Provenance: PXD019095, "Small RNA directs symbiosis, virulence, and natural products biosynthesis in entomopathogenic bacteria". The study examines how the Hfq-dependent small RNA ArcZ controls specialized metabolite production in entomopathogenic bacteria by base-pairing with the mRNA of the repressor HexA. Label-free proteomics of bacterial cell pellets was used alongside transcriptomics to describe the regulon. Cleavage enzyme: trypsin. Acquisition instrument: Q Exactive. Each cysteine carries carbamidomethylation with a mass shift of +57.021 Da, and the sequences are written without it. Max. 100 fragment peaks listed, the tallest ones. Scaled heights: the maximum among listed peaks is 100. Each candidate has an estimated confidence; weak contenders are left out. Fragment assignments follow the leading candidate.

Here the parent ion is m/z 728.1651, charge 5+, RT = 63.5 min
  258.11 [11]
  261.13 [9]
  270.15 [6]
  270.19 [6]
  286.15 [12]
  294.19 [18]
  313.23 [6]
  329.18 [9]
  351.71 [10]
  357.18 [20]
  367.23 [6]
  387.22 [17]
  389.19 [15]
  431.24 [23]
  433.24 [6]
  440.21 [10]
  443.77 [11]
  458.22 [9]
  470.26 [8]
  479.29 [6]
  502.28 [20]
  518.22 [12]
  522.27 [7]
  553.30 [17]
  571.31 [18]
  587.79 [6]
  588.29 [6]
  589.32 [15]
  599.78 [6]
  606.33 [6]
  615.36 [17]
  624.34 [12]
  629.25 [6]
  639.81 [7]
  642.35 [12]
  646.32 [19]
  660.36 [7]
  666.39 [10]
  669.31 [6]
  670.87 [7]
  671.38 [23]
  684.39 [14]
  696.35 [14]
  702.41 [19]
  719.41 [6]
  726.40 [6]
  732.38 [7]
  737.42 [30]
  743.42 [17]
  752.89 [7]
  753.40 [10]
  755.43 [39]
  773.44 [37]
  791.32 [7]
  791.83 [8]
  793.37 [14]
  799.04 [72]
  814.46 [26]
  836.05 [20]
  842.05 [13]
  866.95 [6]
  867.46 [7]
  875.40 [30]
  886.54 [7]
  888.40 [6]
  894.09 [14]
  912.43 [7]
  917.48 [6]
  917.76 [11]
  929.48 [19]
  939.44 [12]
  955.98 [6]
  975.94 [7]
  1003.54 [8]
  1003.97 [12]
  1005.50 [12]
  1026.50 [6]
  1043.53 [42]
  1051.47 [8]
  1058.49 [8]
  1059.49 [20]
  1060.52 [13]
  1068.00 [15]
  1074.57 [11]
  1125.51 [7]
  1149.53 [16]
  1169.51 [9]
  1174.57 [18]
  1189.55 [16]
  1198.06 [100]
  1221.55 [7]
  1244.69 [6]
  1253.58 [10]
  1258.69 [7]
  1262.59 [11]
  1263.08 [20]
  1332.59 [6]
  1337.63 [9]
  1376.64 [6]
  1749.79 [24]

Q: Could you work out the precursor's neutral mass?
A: Multiplying (m/z − 1.00728) by 5 gives a neutral mass of 3635.789 Da.

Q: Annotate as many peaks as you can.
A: 357.18 int AGVE, 431.24 y(3), 458.22 b(5)-H2O, 502.28 y(4), 518.22 int EPYQ, 522.27 y(9)^2+, 571.31 b(6)-H2O, 587.79 y(10)^2+, 588.29 y(10)^2+ iso1, 589.32 b(6), 615.36 y(5), 646.32 int PYQEK, 684.39 b(7)-H2O, 702.41 b(7), 726.40 y(6)-NH3, 743.42 y(6), 755.43 b(8)-H2O, 773.44 b(8), 799.04 y(20)^3+, 814.46 y(7), 842.05 y(21)^3+, 875.40 y(15)^2+, 894.09 y(23)^3+, 917.76 y(24)^3+, 929.48 y(8), 939.44 y(16)^2+, 1003.97 y(17)^2+, 1026.50 y(9)-NH3, 1043.53 y(9), 1059.49 y(18)-NH3^2+, 1068.00 y(18)^2+, 1149.53 y(19)^2+, 1174.57 y(10), 1189.55 y(20)-NH3^2+, 1198.06 y(20)^2+, 1253.58 y(21)-H2O^2+, 1262.59 y(21)^2+, 1263.08 y(21)^2+ iso1, 1337.63 y(11), 1749.79 y(15)

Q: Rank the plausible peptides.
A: TSSLSILAIAGVEPYQEKPGEEYMNDAQLAHFK (very strong, 99%)

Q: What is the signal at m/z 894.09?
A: The annotation at m/z 894.09 is y(23)^3+, which stands for the last 23 residues (GVEPYQEKPGEEYMNDAQLAHFK), charge 3+.

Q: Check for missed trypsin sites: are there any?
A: There are none.

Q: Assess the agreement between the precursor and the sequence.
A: m/z calculated: 728.1636. Resulting error: +2.0 ppm.

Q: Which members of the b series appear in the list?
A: b6, b7 and b8.